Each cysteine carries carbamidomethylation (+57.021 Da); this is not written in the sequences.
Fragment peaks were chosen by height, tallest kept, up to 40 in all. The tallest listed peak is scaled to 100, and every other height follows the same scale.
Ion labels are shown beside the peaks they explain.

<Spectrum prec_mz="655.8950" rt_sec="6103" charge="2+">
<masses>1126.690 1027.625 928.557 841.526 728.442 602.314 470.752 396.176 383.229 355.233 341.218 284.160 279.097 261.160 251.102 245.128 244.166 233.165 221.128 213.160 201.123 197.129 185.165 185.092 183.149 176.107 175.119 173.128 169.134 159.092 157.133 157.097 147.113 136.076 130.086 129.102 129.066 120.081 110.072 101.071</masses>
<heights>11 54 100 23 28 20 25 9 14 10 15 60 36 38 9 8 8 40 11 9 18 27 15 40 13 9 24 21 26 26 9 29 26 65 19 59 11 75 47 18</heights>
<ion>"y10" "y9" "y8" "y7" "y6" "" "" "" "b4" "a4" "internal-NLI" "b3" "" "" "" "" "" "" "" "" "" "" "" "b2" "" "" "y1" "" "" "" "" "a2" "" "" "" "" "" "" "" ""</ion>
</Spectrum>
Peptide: SPVVSLNNLIVR 99%
Modified residues: none | Chemical formula: C58H103N17O17 | Calculated mass: 1309.7718 Da | Mass error: +2.8 ppm | Intensity explained: 37% | Bond coverage: 6 of 11 | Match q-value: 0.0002 | Precursor neutral mass: 1309.775 Da | Residues whose order the peaks leave open: S1-P2, N7-V11

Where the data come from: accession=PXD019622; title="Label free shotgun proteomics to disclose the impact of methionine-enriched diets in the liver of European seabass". Sample from Dicentrarchus labrax. Sample conditions: material: liver; time: 85 days of feeding. Digest: trypsin. What were the spectra measured on? Q Exactive.